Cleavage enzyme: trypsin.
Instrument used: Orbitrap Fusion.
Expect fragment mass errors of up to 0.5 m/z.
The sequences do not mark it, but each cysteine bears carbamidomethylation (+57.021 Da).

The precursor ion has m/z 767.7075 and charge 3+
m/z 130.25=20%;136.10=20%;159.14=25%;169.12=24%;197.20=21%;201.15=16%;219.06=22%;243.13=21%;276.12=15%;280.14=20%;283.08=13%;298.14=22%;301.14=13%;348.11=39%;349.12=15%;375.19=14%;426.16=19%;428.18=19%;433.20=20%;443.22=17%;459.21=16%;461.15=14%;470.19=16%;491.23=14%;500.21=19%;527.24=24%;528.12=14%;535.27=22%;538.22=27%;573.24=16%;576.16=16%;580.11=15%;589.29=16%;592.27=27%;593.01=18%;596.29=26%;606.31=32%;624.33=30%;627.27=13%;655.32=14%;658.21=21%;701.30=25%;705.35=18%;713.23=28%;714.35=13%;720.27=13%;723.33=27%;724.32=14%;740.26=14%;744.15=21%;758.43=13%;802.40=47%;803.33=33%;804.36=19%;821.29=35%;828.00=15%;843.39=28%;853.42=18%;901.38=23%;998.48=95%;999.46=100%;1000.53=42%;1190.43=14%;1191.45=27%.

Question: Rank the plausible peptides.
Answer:
- FAEIQDEWNGIPVTYYVEK, probability 99%

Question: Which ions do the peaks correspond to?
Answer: y2 276.12, y3 375.19, y4 538.22, y5 701.30, y6 802.40, y7 901.38, y8 998.48, b2 219.06, b3 348.11, b4 461.15, b5 589.29, b10 1190.43, b2-H2O 201.15, b4-H2O 443.22, a4 433.20, imm. Y 136.10, imm. W 159.14

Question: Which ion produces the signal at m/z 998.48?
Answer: At m/z 998.48: y8, corresponding to the last 8 residues (PVTYYVEK), charge 1+.

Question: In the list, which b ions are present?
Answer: b2, b3, b4, b5 and b10.

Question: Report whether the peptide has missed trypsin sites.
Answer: Zero missed sites.

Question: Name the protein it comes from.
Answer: Aminopeptidase N (Tery_0295, Q119P9), residues 214 to 232.